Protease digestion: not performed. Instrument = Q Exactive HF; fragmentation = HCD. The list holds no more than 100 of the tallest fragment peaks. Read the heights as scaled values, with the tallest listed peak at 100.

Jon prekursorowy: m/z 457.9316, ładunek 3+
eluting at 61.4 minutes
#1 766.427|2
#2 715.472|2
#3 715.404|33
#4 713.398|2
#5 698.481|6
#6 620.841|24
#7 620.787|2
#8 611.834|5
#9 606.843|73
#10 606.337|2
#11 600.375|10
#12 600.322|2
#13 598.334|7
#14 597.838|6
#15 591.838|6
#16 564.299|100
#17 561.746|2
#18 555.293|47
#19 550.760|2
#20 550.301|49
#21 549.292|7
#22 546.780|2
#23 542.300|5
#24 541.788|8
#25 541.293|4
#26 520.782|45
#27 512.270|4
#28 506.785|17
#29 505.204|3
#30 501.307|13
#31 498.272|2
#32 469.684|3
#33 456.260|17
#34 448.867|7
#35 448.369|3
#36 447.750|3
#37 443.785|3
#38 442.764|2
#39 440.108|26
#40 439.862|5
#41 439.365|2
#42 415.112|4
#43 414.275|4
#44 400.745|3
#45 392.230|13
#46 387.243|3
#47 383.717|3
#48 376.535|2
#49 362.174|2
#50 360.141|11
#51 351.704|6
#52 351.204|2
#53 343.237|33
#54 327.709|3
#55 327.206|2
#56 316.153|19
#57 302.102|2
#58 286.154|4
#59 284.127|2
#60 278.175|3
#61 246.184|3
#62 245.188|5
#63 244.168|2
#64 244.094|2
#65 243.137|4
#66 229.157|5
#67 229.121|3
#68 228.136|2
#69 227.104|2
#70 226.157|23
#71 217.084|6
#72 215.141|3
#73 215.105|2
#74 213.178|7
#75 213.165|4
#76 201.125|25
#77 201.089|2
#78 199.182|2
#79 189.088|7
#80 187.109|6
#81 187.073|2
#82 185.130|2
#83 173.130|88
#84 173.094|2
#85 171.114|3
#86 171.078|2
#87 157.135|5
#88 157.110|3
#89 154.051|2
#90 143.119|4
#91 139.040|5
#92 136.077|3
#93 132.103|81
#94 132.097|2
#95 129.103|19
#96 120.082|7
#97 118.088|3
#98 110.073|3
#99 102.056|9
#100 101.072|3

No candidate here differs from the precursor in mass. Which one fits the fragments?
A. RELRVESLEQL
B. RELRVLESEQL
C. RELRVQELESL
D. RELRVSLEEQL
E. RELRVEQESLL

E, peptide RELRVEQESLL. b and y ions matched to peaks: 6 for A, 5 for B, 6 for C, 5 for D and 10 for E.

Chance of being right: 99%
Fragment annotation:
b9^2+: 564.299
y1: 132.103
b9-H2O^2+: 555.293
b8^2+: 520.782
b10^2+: 620.841
b7^2+: 456.260
b6^2+: 392.230
imm. E: 102.056
y2: 245.188
b10-H2O^2+: 611.834
b8-NH3^2+: 512.270
b2: 286.154
imm. Q: 101.072
b4^2+: 278.175
b7-NH3^2+: 447.750
b5^2+: 327.709
b6-NH3^2+: 383.717
b6-NH3: 766.427